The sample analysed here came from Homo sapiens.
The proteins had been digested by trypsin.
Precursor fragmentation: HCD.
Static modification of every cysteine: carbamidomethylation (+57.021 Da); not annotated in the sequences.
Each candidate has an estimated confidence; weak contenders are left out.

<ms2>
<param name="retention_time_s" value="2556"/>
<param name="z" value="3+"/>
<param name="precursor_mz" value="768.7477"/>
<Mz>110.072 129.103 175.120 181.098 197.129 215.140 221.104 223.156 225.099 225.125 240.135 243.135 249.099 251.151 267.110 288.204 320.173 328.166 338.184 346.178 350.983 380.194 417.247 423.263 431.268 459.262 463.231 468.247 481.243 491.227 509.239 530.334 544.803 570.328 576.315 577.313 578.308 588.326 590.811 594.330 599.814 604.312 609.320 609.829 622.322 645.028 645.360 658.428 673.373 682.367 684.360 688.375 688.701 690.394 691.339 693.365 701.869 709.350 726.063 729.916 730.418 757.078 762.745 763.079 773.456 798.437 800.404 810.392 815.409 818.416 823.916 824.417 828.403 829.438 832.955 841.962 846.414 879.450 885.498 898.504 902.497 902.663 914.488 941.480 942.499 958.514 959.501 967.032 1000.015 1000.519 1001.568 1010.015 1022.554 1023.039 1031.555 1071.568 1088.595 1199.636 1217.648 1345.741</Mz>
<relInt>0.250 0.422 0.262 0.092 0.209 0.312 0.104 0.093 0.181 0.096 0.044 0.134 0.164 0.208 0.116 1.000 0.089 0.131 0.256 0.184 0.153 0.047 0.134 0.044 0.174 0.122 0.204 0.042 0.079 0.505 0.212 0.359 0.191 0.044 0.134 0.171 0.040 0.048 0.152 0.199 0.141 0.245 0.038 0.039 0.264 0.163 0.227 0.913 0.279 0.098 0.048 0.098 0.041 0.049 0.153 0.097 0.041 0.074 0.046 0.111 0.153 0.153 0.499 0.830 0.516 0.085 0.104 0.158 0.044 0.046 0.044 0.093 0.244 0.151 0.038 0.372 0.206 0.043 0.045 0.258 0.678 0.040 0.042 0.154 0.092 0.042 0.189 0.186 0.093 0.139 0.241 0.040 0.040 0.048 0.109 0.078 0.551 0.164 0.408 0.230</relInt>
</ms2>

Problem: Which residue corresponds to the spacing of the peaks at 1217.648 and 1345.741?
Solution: It works out to 128.093, which fits lysine (K) (residue mass 128.095).

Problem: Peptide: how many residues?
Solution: 19 residues.

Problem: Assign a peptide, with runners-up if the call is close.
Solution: ELEHLSHIKESVEDKLELR
How sure: 99%
Alternative assignments: none

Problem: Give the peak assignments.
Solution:
175.120: y1
288.204: y2
417.247: y3
530.334: y4
658.428: y5
773.456: y6
902.497: y7
1001.568: y8
1088.595: y9
544.803: y9++
1217.648: y10
609.320: y10++
1345.741: y11
673.373: y11++
729.916: y12++
798.437: y13++
841.962: y14++
898.504: y15++
967.032: y16++
645.028: y16+++
1031.555: y17++
243.135: b2
509.239: b4
622.322: b5
709.350: b6
846.414: b7
959.501: b8
701.869: b12++
823.916: b14++
1071.568: y9-NH3
1199.636: y10-H2O
832.955: y14-H2O++
958.514: y16-NH3++
1022.554: y17-H2O++
1023.039: y17-NH3++
225.125: b2-H2O
491.227: b4-H2O
604.312: b5-H2O
691.339: b6-H2O
346.178: b6-H2O++
828.403: b7-H2O
941.480: b8-H2O
599.814: b10-H2O++
693.365: b12-NH3++
879.450: b15-NH3++
1000.015: b17-H2O++
215.140: a2
481.243: a4
594.330: a5
818.416: a7
762.745: prec-H2O+++
763.079: prec-NH3+++
223.156: internal-HL-CO
225.099: internal-SH
249.099: internal-EH-H2O
251.151: internal-HL
267.110: internal-EH
320.173: internal-HLS-H2O
338.184: internal-HLS
380.194: internal-LEH
110.072: immonium H
645.360: y16+++ isotope
730.418: y12++ isotope
1000.519: b17-H2O++ isotope